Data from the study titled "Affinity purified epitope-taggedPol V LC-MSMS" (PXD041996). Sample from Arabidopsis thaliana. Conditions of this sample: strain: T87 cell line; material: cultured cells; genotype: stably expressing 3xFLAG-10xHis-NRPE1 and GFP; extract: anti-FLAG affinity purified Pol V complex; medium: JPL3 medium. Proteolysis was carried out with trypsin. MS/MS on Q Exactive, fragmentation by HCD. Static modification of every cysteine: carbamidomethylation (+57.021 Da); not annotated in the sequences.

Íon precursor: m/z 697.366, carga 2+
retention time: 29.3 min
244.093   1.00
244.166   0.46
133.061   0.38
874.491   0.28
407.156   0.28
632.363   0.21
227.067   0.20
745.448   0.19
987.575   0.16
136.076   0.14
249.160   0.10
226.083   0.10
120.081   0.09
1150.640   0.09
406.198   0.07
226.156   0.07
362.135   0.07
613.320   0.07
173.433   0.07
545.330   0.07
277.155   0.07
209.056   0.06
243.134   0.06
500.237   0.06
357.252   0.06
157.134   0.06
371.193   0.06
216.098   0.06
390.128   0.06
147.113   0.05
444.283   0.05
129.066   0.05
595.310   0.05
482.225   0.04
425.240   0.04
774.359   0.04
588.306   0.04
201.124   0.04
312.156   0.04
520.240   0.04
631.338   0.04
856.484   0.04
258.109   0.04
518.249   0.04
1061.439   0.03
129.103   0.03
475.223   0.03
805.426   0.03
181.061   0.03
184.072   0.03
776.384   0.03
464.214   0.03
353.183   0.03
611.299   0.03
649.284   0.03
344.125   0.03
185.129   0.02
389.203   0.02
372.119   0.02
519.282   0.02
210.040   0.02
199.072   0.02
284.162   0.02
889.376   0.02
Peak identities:
y1 147.113
y2 244.166
y3 357.252
y4 444.283
y5 545.330
y6 632.363
y7 745.448
y8 874.491
y9 987.575
y10 1150.640
b2 244.093
b3 407.156
b4 520.240
b5 649.284
y1-H2O 129.103
y2-H2O 226.156
y8-H2O 856.484
y11-NH3^2 631.338
b2-H2O 226.083
b2-NH3 227.067
b3-NH3 390.128
a2 216.098
int(IS) 201.124
int(LE) 243.134
int(YL-CO) 249.160
int(YL) 277.155
int(ISTS) 389.203
int(YLE) 406.198
int(YLEI) 519.282
immonium Y 136.076
First choice: DQYLEISTSLPK (almost certain)
Elemental formula: C62H100N14O22; Calculated mass: 1392.7137 Da